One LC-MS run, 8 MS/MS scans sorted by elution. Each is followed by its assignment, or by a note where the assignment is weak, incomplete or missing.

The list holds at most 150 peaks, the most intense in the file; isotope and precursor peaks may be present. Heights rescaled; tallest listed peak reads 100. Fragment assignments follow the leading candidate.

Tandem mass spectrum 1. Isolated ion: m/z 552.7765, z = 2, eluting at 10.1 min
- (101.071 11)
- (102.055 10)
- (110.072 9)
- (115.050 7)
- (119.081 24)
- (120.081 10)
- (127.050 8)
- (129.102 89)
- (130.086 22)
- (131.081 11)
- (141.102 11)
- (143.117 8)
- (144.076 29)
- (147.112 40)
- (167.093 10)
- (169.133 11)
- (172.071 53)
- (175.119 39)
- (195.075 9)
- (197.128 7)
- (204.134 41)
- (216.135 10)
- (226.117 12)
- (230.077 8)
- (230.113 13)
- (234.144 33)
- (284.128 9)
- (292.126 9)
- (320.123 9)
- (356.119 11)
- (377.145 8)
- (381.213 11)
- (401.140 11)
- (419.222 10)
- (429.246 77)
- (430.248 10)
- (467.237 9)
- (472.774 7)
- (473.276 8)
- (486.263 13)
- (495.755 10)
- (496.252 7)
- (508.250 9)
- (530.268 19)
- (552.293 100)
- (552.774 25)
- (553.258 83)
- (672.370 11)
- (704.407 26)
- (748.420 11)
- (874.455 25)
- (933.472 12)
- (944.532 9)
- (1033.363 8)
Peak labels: 147.11 = y1, 204.13 = y2, 429.25 = y4, 704.41 = y6, 933.47 = y9, 467.24 = y9^2+, 495.76 = y10^2+, 115.05 = b1, 172.07 = b2, 401.14 = b5, 129.10 = y1-18, 130.09 = y1-17, 144.08 = a2, 552.77 = parent^2+, 230.08 = int(GGD), 320.12 = int(GDF), 377.15 = int(GGDF), 101.07 = immonium Q, 120.08 = immonium F, 430.25 = y4 isotope, 496.25 = y10^2+ isotope
Leading candidate: [Carbamidomethyl]-GGGGDFKPQGK (0.70); else anything else (0.30)

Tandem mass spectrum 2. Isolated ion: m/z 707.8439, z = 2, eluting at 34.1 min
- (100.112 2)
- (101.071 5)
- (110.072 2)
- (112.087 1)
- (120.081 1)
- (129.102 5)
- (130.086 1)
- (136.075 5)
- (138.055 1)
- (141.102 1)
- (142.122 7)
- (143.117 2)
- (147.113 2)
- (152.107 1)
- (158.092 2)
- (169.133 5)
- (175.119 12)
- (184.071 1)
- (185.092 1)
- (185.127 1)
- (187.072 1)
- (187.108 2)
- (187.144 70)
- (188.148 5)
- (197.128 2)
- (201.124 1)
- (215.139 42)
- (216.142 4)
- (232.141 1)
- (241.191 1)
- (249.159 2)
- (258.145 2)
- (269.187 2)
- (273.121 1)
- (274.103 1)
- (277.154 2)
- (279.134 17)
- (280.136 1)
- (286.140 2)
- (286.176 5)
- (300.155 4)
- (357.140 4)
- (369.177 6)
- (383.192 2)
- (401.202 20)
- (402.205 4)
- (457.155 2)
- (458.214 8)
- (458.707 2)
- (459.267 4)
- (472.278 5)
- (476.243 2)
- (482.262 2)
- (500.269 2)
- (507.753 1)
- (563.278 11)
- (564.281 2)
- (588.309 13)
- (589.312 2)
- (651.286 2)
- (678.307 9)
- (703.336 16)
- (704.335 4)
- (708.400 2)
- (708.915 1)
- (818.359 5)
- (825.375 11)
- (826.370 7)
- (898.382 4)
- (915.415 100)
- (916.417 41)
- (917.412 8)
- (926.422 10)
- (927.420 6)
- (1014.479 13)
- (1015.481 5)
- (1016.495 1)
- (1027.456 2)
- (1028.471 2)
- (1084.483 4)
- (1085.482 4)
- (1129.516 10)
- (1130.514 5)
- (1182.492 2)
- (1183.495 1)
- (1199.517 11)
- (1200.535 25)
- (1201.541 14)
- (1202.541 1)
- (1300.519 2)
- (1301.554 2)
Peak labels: 175.12 = y1, 232.14 = y2, 459.27 = y4, 588.31 = y5, 703.34 = y6, 818.36 = y7, 915.42 = y8, 458.21 = y8^2+, 1014.48 = y9, 507.75 = y9^2+, 1129.52 = y10, 1200.54 = y11, 215.14 = b2, 286.18 = b3, 401.20 = b4, 500.27 = b5, 158.09 = y1-17, 898.38 = y8-17, 197.13 = b2-18, 383.19 = b4-18, 482.26 = b5-18, 187.14 = a2, 472.28 = a5, 185.13 = int(LA), 187.07 = int(AD), 286.14 = int(ADV), 300.16 = int(LAD), 457.16 = int(PDDE), 101.07 = immonium Q, 112.09 = immonium R-17, 188.15 = a2 isotope, 216.14 = b2 isotope, 402.21 = b4 isotope, 589.31 = y5 isotope, 704.34 = y6 isotope, 916.42 = y8 isotope, 917.41 = y8 2nd isotope, 1015.48 = y9 isotope, 1130.51 = y10 isotope, 1201.54 = y11 isotope, 1202.54 = y11 2nd isotope
Leading candidate: TLADVPDDEVQGR (0.99)
Bond coverage: 10 of 12; From protein: Beta-1,4 N-acetylgalactosaminyltransferase 2 (B4galnt2, Q09199)

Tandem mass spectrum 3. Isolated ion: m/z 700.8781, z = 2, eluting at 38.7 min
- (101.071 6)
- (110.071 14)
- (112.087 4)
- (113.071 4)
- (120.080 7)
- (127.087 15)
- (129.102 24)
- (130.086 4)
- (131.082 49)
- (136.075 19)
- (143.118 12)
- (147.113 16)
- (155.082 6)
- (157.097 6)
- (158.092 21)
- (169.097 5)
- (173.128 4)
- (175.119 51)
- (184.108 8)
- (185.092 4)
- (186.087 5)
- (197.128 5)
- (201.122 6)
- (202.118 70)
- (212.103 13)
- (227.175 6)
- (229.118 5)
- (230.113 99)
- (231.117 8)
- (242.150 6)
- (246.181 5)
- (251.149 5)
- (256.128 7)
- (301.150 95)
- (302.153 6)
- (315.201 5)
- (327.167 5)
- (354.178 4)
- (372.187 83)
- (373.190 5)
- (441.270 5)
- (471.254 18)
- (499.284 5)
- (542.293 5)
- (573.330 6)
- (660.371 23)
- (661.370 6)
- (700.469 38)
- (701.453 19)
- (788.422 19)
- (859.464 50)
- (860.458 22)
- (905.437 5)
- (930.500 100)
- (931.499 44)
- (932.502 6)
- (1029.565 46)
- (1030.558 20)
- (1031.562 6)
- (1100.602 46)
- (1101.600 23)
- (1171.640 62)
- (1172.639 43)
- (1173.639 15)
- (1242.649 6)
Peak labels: 175.12 = y1, 573.33 = y5, 660.37 = y6, 788.42 = y7, 859.46 = y8, 930.50 = y9, 1029.57 = y10, 1100.60 = y11, 1171.64 = y12, 230.11 = b2, 301.15 = b3, 372.19 = b4, 471.25 = b5, 542.29 = b6, 158.09 = y1-17, 499.28 = y4-17, 212.10 = b2-18, 354.18 = b4-18, 131.08 = a1, 202.12 = a2, 201.12 = int(LD-28), 227.18 = int(IL), 229.12 = int(LD), 242.15 = int(AAV), 101.07 = immonium Q, 112.09 = immonium R-17, 231.12 = b2 isotope, 302.15 = b3 isotope, 373.19 = b4 isotope, 661.37 = y6 isotope, 931.50 = y9 isotope, 932.50 = y9 2nd isotope, 1101.60 = y11 isotope, 1172.64 = y12 isotope, 1173.64 = y12 2nd isotope
Leading candidate: [Carbamidomethyl]-TAAAVAAQSGILDR (0.70); else anything else (0.30)

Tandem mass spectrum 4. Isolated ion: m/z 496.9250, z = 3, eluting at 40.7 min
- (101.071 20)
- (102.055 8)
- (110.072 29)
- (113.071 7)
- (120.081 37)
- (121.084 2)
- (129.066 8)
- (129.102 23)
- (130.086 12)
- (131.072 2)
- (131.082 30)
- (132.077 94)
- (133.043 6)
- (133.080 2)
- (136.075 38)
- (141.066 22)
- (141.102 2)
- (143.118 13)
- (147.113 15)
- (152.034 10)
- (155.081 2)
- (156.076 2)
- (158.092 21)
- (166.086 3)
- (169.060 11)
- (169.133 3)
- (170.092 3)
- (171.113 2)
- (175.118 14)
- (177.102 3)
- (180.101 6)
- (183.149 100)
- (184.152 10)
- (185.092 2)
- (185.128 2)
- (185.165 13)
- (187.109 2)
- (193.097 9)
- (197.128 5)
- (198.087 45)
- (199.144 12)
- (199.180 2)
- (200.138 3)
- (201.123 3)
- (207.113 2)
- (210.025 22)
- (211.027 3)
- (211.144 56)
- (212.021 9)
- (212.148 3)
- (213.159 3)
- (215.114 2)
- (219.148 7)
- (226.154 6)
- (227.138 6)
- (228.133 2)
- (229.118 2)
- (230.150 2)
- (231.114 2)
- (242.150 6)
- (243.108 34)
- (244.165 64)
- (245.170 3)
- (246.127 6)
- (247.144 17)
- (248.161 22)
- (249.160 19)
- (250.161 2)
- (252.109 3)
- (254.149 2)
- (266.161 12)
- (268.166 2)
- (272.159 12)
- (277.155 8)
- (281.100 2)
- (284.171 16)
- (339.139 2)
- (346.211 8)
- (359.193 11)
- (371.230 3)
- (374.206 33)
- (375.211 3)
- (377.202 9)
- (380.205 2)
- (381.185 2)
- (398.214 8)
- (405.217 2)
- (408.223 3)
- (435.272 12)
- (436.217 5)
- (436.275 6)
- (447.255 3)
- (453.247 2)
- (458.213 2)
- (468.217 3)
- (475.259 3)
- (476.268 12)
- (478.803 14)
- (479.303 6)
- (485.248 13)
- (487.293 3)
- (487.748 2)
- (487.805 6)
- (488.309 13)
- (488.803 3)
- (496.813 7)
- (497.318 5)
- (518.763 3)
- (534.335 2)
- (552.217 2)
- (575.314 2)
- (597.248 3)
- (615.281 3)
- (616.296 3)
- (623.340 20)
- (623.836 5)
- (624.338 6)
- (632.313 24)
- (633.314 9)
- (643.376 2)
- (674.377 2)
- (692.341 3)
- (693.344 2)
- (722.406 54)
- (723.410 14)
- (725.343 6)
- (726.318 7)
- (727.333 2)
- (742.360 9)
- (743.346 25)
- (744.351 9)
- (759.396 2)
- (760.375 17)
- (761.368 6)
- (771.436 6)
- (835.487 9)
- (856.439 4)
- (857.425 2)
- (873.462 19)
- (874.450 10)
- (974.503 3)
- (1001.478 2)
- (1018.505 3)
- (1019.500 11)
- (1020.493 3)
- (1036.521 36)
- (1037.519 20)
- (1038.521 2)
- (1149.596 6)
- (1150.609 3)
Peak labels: 147.11 = y1, 284.17 = y2, 398.21 = y3, 485.25 = y4, 632.31 = y5, 760.38 = y6, 873.46 = y7, 1036.52 = y8, 518.76 = y8^2+, 1149.60 = y9, 243.11 = b2, 453.25 = b4, 129.10 = y1-18, 130.09 = y1-17, 266.16 = y2-18, 380.21 = y3-18, 381.19 = y3-17, 468.22 = y4-17, 615.28 = y5-17, 742.36 = y6-18, 743.35 = y6-17, 856.44 = y7-17, 1018.51 = y8-18, 1019.50 = y8-17, 436.22 = b4-17, 215.11 = a2, 339.14 = int(SNH), 374.21 = int(PIY), 487.29 = int(PIYI), 101.07 = immonium Q, 110.07 = immonium H, 120.08 = immonium F, 136.08 = immonium Y, 121.08 = immonium F isotope, 375.21 = int(PIY) isotope, 633.31 = y5 isotope, 744.35 = y6-17 isotope, 1037.52 = y8 isotope, 1038.52 = y8 2nd isotope, 1150.61 = y9 isotope
Leading candidate: [Carbamidomethyl]-GQPIYIQFSNHK (0.70); else anything else (0.30)

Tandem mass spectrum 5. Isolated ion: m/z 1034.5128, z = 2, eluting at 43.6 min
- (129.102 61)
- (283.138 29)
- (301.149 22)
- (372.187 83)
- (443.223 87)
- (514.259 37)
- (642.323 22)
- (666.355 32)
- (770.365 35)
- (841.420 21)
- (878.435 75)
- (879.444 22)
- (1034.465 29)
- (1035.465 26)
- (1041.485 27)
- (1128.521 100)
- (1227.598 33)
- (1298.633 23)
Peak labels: 666.36 = y5, 878.44 = y7, 1041.49 = y8, 1128.52 = y9, 1227.60 = y10, 1298.63 = y11, 301.15 = b3, 372.19 = b4, 443.22 = b5, 514.26 = b6, 642.32 = b7, 770.37 = b8, 841.42 = b9, 283.14 = b3-18, 129.10 = a1, 879.44 = y7 isotope
Leading candidate: [Carbamidomethyl]-VSGAAAQQAVSYPDNLTYR (0.75); else anything else (0.25)

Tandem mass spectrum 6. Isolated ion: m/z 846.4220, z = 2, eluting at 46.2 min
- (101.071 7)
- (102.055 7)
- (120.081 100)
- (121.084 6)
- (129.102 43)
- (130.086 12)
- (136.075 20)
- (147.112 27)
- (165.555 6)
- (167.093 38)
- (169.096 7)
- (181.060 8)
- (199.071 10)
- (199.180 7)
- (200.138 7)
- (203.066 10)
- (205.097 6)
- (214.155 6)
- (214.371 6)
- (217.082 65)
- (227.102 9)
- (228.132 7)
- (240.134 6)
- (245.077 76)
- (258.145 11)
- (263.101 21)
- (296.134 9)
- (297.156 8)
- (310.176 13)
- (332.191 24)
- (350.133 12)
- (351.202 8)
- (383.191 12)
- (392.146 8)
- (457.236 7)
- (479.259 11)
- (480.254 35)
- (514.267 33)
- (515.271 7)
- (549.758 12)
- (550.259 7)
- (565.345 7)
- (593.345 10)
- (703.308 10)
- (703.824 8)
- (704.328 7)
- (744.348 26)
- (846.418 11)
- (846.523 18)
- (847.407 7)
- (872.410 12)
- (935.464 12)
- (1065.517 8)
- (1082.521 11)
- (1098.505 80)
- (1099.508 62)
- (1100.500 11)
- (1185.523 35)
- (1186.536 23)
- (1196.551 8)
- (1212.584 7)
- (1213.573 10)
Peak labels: 147.11 = y1, 332.19 = y3, 479.26 = y4, 1212.58 = y10, 480.25 = b4, 935.46 = b8, 1213.57 = b10, 129.10 = y1-18, 130.09 = y1-17, 258.15 = y2-17, 1065.52 = b9-17, 1196.55 = b10-17, 846.42 = parent^2+, 101.07 = immonium Q, 120.08 = immonium F, 121.08 = immonium F isotope
Leading candidate: AITH[Carbamidomethyl]LNNNFMFGQK (0.70); else anything else (0.30)

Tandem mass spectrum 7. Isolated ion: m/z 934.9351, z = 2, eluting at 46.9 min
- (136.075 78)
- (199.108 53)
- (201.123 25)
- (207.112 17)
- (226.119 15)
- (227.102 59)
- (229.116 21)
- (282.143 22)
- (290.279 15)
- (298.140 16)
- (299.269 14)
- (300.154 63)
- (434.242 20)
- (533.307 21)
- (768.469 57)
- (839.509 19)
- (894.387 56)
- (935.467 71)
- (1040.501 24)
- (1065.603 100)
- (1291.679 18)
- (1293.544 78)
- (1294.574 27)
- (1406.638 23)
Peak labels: 434.24 = y3, 894.39 = y7, 1293.54 = y11, 1406.64 = y12, 229.12 = b2, 300.15 = b3, 282.14 = b3-18, 201.12 = a2, 136.08 = immonium Y
Leading candidate: EVAYLGNEVSDEEC[Propionamide]LK (0.35); else anything else (0.65)

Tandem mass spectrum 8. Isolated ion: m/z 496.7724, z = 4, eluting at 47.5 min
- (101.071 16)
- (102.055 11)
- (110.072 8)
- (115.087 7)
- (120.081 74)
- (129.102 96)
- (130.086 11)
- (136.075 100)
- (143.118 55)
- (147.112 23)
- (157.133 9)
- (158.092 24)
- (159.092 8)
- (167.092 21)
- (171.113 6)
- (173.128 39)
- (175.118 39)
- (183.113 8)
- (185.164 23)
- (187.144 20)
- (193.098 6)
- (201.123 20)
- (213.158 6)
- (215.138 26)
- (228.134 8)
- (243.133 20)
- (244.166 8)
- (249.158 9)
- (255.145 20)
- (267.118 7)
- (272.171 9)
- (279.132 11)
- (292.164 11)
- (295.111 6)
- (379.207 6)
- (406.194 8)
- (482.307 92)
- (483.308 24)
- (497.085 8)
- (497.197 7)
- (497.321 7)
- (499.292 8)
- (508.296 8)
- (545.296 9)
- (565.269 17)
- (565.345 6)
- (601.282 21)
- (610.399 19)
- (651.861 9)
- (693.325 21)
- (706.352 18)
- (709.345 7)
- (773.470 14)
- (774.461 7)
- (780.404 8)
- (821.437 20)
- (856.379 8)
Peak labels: 175.12 = y1, 272.17 = y2, 482.31 = y4, 610.40 = y5, 773.47 = y6, 508.30 = y8^2+, 379.21 = b3, 565.27 = b5, 693.33 = b6, 856.38 = b7, 158.09 = y1-17, 255.15 = y2-17, 499.29 = y8-18^2+, 101.07 = a1, 406.19 = int(YLE), 102.06 = immonium E, 110.07 = immonium H, 136.08 = immonium Y, 483.31 = y4 isotope
Leading candidate: [Carbamidomethyl]-ALHGEQYLELYKPLPR (0.50); else ALH[Carbamidomethyl]GEQYLELYKPLPR (0.20); else anything else (0.30)

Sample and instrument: Sampled organism(s): Mus musculus. Conditions of this sample: material: intestinal crypt protein extract; treatment: control RNA probe pull-down; extract: biotin RNA probe pull-down eluate. Digest: trypsin. Instrument: Q Exactive (fragmentation by HCD).